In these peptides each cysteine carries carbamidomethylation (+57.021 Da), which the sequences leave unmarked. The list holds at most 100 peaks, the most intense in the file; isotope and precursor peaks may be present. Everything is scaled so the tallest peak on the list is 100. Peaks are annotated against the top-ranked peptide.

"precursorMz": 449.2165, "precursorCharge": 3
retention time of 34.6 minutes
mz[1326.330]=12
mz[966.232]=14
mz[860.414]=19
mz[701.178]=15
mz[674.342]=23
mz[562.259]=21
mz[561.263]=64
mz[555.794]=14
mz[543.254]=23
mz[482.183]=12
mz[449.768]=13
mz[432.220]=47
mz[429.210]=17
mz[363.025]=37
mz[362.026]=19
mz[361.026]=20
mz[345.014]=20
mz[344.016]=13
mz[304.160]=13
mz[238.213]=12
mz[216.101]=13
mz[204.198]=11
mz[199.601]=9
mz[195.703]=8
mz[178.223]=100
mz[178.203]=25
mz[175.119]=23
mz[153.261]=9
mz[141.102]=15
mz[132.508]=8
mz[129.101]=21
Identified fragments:
y1 175.119
y2 304.160
y3 432.220
y4 561.263
y5 674.342
y7 860.414
b4 543.254
a2 216.101
internal EK[GG]G 429.210
Best match: NEK[GG]GEIEQER
Probability correct: 99%
Error: +0.5 ppm | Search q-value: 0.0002 | Measured neutral mass: 1344.628 Da | Order not shown by the fragments: N1-K3

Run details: Material from Homo sapiens was analysed. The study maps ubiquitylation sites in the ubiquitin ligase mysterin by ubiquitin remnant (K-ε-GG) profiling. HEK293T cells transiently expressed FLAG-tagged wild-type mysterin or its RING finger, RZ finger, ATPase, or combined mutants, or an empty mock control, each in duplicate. Cleaved with trypsin. MS instrument: Orbitrap Fusion Lumos | fragmentation: HCD.